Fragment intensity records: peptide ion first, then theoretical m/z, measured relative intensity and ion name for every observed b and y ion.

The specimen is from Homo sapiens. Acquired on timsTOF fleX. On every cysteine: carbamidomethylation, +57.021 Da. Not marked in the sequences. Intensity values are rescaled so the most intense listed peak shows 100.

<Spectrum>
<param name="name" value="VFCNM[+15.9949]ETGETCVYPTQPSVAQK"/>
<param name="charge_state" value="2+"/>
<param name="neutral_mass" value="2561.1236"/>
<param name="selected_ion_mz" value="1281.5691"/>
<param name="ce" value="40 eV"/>
<mass>346.208 407.175 629.362 955.521 1118.584 1607.617</mass>
<h>55 100 10 52 55 44</h>
<ion>"y_3" "b_3" "y_6" "y_9" "y_10" "b_13"</ion>
</Spectrum>

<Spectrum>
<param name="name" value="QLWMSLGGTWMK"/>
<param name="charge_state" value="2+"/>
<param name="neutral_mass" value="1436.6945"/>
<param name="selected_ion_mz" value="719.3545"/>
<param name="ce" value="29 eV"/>
<mass>428.229 464.233 559.270 792.407 879.439 1010.480</mass>
<h>51 100 72 37 61 46</h>
<ion>"b_3" "y_3" "b_4" "y_7" "y_8" "y_9"</ion>
</Spectrum>

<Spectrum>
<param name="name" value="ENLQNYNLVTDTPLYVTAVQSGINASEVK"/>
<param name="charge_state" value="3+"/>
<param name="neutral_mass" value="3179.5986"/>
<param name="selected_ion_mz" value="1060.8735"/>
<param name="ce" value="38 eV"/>
<mass>246.181 375.224 462.256 485.235 533.293 566.304 599.278 647.336 652.346 760.420 762.342 783.412 817.441 876.385 904.473 996.518 1032.532 1047.042 1088.537 1131.600 1202.638 1303.685 1304.612 1348.693 1405.659 1615.796</mass>
<h>57 71 76 48 47 57 92 48 56 17 22 73 61 44 100 68 40 66 15 27 48 32 10 41 33 11</h>
<ion>"y_2" "y_3" "y_4" "b_4" "y_5" "y_11^2+" "b_5" "y_6" "y_13^2+" "y_7" "b_6" "y_15^2+" "y_8" "b_7" "y_9" "y_19^2+" "y_10" "y_20^2+" "b_9" "y_11" "y_12" "y_13" "b_11" "y_25^2+" "b_12" "b_14"</ion>
</Spectrum>

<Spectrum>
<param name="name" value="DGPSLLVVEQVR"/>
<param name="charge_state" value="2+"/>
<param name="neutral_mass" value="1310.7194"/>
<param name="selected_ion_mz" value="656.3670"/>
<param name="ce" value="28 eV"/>
<mass>274.187 531.289 583.309 630.357 682.377 729.425 781.445 842.509 910.488 955.594 1137.615</mass>
<h>60 63 59 45 40 51 36 100 32 47 8</h>
<ion>"y_2" "y_4" "b_6" "y_5" "b_7" "y_6" "b_8" "y_7" "b_9" "y_8" "b_11"</ion>
</Spectrum>

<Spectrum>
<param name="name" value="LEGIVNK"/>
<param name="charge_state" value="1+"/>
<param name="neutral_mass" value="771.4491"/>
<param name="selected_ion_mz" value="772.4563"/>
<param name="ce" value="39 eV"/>
<mass>261.156 360.224 413.239 473.308 512.308 530.330 626.351</mass>
<h>100 65 23 79 62 78 73</h>
<ion>"y_2" "y_3" "b_4" "y_4" "b_5" "y_5" "b_6"</ion>
</Spectrum>